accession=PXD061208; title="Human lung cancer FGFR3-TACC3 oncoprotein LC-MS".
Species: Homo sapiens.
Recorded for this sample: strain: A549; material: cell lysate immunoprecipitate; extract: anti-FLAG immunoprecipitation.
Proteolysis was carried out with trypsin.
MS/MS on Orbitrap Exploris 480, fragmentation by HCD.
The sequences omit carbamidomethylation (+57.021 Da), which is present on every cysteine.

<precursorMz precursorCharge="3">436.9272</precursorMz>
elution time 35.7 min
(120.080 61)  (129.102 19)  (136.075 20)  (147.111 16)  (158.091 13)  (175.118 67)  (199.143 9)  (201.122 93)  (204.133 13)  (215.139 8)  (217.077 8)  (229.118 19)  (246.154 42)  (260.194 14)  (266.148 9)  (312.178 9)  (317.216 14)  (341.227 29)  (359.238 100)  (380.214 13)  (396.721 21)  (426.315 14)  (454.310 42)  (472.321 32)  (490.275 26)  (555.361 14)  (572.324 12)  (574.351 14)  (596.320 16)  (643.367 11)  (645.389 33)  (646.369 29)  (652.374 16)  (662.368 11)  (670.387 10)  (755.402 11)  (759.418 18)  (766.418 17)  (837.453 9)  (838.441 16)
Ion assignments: 359.238 is y(3) | 175.118 is y(1) | 246.154 is y(2) | 454.310 is b(4) | 472.321 is y(4) | 341.227 is b(3) | 766.418 is b(7) | 838.441 is y(8)-17 | 652.374 is b(6) | 426.315 is a(4) | 158.091 is y(1)-17 | 755.402 is y(7)-17 | 837.453 is b(8)
Peptide call: RIALT(-h2o)DNALIAR (0.45); alternatively RIALTD(-h2o)NALIAR (0.40)
Too few site-determining ions to place the modification firmly.
Species: Homo sapiens